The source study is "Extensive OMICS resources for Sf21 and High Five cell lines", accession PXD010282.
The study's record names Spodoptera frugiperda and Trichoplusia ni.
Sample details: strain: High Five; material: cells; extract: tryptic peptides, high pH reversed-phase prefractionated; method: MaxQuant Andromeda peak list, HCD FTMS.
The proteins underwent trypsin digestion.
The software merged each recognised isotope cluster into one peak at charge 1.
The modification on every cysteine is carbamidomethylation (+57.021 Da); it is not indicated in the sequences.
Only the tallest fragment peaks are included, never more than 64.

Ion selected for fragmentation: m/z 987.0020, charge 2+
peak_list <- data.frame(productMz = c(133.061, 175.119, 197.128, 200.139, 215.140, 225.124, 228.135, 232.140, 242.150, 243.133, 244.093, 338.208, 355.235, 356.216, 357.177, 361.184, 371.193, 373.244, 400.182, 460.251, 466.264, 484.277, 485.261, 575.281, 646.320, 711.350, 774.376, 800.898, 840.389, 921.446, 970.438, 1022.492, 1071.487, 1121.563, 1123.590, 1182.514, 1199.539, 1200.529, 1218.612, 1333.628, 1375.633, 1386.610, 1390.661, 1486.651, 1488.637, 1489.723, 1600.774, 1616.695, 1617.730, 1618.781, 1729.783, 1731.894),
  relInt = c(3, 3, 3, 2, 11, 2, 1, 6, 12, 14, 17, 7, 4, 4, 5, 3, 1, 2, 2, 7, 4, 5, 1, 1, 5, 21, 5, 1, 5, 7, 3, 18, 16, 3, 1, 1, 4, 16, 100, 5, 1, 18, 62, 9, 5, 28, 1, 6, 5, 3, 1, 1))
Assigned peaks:
y11 1218.612
y13 1390.661
y14 1489.723
y9 1022.492
b2 243.133
int(LQ) 242.150
a2 215.140
y8 921.446
b3-H2O 338.208
y4 460.251
y2 232.140
y12 1333.628
b4 484.277
y6 646.320
y7 774.376
b3 356.216
b4-H2O 466.264
int(ILQ) 355.235
y1 175.119
y3 361.184
y10 1121.563
int(PV) 197.128
int(QV-CO) 200.139
int(QVGD) 400.182
b2-H2O 225.124
y15-NH3 1600.774
int(QV) 228.135
y5 575.281
Candidate: EILQVGDPVTFQADVEGR [0.99]
Modifications: none; Molecular formula: C86H137N23O30; Intensity explained: 69%; Order not fixed by the main ion series: E1-I2